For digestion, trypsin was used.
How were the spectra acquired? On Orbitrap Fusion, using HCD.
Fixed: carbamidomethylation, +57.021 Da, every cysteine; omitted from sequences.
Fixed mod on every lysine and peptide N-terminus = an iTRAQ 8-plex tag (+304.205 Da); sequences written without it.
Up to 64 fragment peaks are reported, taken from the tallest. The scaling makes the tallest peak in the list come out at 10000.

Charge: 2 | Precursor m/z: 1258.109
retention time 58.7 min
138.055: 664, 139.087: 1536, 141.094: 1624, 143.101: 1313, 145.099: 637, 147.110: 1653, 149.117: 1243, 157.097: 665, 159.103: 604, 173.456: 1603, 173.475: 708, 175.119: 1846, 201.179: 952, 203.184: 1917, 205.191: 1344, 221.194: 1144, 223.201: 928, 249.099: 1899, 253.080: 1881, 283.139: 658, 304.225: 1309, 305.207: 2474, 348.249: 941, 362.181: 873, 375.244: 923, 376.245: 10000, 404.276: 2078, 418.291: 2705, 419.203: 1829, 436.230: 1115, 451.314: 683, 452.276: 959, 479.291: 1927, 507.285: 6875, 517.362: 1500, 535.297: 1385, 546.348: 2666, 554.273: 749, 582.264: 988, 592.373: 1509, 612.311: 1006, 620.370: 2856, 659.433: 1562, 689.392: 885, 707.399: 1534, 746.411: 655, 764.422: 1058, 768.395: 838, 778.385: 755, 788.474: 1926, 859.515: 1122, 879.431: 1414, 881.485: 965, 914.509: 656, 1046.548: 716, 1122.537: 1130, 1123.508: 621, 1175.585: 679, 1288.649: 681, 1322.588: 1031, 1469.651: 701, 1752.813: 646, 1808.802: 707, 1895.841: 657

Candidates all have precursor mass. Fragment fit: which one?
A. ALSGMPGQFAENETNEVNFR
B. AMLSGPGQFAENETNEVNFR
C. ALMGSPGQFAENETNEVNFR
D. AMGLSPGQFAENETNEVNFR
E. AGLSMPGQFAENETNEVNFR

Candidate B, AMLSGPGQFAENETNEVNFR.

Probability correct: 0.99
Peaks accounted for: y1 (175.119); y3 (436.230); y4 (535.297); y6 (778.385); y7 (879.431); y11 (1322.588); y12 (1469.651); y16 (1808.802); y17 (1895.841); b1 (376.245); b2 (507.285); b3 (620.370); b4 (707.399); b5 (764.422); b8 (1046.548); y3-NH3 (419.203); b4-H2O (689.392); b5-H2O (746.411); a1 (348.249); a2 (479.291); a3 (592.373); PGQ internal (283.139)